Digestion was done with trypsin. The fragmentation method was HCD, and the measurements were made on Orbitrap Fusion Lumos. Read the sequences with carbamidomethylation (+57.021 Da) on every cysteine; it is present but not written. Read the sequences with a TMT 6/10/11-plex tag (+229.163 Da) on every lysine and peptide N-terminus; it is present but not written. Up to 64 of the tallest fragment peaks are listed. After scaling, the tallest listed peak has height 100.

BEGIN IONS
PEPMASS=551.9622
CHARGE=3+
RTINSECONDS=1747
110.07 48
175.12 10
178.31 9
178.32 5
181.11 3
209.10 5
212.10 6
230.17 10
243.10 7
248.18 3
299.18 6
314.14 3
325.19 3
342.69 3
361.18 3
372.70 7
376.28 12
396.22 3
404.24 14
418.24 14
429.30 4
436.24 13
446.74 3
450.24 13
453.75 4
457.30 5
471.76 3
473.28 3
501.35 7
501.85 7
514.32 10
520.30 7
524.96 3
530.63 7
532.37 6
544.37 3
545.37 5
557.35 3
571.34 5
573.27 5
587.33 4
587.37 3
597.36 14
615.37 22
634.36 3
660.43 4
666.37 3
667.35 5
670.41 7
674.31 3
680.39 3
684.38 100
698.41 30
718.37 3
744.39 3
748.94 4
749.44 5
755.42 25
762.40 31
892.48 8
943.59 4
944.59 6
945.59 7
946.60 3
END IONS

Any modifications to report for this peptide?
Yes. What should be reported: oxidation on M6.

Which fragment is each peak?
y1 +R = 175.12, y4 +LAN = 473.28, y5 +N = 587.33, y6 +P = 684.38, y6++ = 342.69, y7 +A = 755.42, y8 +H = 892.48, y8++ = 446.74, b3 +GGI = 457.30, b4 +G = 514.32, b5 +T = 615.37, b6 +M[Oxidation] = 762.40, b7++ +H = 450.24, y6-NH3 = 667.35, b5-H2O = 597.36, b6-CH4SO = 698.41, b6-H2O = 744.39, a3 = 429.30, a5 = 587.37, p-CH4SO+++ = 530.63, int. HA-CO = 181.11, int. HA = 209.10, int. PN = 212.10, int. PNL = 325.19, int. APNL = 396.22, imm(H) = 110.07, intact tag = 230.17

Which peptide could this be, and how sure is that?
GGIGTM[Oxidation]HAPNLANR [0.99]

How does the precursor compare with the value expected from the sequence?
Referenced to the computed m/z of 551.9613, the error is +1.7 ppm.

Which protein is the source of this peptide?
Protein TIC 55, chloroplastic (TIC55, Q9SK50), residues 446 to 459 (other genes whose proteins hold it: 1).

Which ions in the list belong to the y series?
y1, y4, y5, y6, y7 and y8.

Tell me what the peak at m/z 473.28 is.
m/z: 473.28 | Ion: y4 | Description: the last 4 residues (LANR), charge 1+